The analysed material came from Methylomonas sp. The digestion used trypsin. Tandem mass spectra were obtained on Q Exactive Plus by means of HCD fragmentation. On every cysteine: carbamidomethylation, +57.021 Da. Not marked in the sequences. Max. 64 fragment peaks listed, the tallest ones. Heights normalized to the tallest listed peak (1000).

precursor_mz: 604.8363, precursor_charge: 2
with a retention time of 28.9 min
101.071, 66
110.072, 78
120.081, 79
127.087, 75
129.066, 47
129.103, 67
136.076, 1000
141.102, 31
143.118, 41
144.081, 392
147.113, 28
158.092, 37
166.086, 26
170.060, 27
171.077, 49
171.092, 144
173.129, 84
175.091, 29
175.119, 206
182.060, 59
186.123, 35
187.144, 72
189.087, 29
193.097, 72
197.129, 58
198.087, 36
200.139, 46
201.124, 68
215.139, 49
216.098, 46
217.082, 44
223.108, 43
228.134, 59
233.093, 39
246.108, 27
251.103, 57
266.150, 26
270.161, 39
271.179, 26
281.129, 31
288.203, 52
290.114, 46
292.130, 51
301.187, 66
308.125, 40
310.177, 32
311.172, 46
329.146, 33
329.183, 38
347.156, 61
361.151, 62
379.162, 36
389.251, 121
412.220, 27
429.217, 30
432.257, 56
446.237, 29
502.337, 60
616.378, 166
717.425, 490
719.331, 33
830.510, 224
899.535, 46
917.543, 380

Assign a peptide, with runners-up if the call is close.
AGYSLTNITIR, 99%

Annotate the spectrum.
101.071 = a2; 129.066 = b2; 136.076 = imm Y; 158.092 = y1-NH3; 173.129 = int(SL-CO); 175.119 = y1; 187.144 = int(LT-CO); 197.129 = int(LT-H2O); 198.087 = int(TN-H2O); 200.139 = int(NI-CO); 201.124 = int(SL); 215.139 = int(LT); 216.098 = int(TN); 223.108 = int(YS-CO); 228.134 = int(NI); 233.093 = int(YS-H2O); 251.103 = int(YS); 271.179 = y2-NH3; 288.203 = y2; 290.114 = int(GYS-H2O); 292.130 = b3; 308.125 = int(GYS); 311.172 = int(LTN-H2O); 329.183 = int(LTN); 361.151 = b4-H2O; 379.162 = b4; 389.251 = y3; 502.337 = y4; 616.378 = y5; 717.425 = y6; 830.510 = y7; 899.535 = y8-H2O; 917.543 = y8

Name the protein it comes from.
Uncharacterized protein (A1507_04780, A0A177NTC7, Methylomonas koyamae), residues 118 to 128; the same sequence is also encoded elsewhere (other genes: 1).

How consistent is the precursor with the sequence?
From the calculated m/z, 604.8353, an error of +1.6 ppm follows.

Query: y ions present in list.
y1, y2, y3, y4, y5, y6, y7 and y8.

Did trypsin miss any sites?
No, none.